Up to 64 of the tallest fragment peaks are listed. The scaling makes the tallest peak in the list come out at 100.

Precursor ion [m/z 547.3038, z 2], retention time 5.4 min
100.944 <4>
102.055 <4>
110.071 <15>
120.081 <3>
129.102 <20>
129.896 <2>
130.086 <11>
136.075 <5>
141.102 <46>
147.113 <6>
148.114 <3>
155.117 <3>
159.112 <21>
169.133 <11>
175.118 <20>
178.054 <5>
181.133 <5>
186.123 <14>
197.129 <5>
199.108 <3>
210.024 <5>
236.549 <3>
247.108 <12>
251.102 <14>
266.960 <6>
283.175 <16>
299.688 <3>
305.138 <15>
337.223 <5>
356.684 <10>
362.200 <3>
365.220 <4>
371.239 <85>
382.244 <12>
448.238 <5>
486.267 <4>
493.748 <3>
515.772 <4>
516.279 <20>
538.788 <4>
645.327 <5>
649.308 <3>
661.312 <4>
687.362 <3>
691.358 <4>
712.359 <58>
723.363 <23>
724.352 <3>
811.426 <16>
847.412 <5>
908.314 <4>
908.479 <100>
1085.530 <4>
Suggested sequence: K[+57.0215]PVPEDPVR
Conf.: uncertain
Other contenders: [+57.0215]-KPVPEDPVR, uncertain
From protein: Putative phagocytic receptor 1a (phg1a, Q55FP0)
Residues: 474-482
Taxon: Dictyostelium discoideum
Peaks accounted for, taking the likeliest candidate:
imm. E 102.06
int PV-28 169.13
y1 175.12
int PV 197.13
b2 283.18
y6^2 356.68
b3-17 365.22
y3 371.24
b3 382.24
y4 486.27
p-17^2 538.79
y6 712.36
b6 723.36
y7 811.43
y8 908.48

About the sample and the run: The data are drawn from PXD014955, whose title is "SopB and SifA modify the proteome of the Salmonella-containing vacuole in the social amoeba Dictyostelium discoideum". Species in the dataset: Dictyostelium discoideum and Salmonella enterica subsp. enterica serovar Typhimurium str. 14028S. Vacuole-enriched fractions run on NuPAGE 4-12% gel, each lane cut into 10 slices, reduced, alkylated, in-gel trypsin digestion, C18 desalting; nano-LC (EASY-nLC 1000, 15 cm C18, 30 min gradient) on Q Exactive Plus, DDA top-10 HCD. Sample details: fraction: gel slice 1. Protease used: trypsin. Tandem mass spectra were obtained by HCD.